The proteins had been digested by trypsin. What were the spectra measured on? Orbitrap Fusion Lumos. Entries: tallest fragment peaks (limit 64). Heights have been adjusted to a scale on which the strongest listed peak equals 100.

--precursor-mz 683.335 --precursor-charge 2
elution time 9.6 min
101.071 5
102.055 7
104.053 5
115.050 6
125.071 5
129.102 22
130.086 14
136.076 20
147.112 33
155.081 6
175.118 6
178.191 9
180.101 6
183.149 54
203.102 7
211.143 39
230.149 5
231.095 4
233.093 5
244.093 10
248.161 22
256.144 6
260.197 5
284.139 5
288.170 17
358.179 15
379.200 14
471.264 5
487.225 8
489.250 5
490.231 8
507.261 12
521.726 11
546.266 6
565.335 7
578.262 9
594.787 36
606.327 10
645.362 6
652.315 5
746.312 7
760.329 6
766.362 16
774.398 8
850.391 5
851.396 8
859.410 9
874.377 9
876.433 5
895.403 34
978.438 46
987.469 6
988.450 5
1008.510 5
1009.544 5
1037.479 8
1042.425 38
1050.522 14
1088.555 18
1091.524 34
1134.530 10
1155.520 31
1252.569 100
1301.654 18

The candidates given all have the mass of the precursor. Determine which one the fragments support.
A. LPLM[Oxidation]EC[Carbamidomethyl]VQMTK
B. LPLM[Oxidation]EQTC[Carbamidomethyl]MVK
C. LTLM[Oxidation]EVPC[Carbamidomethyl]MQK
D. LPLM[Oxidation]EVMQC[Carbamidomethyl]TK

Best fit: A
The number of matched b and y ions is 17 for A, 10 for B, 2 for C and 11 for D.

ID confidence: 99%
Explained peaks:
147.112: y1
248.161: y2
379.200: y3
507.261: y4
606.327: y5
766.362: y6
895.403: y7
1042.425: y8
521.726: y8++
1155.520: y9
578.262: y9++
1252.569: y10
211.143: b2
471.264: b4
760.329: b6
859.410: b7
987.469: b8
129.102: y1-H2O
130.086: y1-NH3
230.149: y2-H2O
489.250: y4-H2O
490.231: y4-NH3
978.438: y8-CH4SO
1091.524: y9-CH4SO
546.266: y9-CH4SO++
183.149: a2
358.179: internal-PLM[Oxidation]
487.225: internal-PLM[Oxidation]E
101.071: immonium Q
102.055: immonium E
104.053: immonium M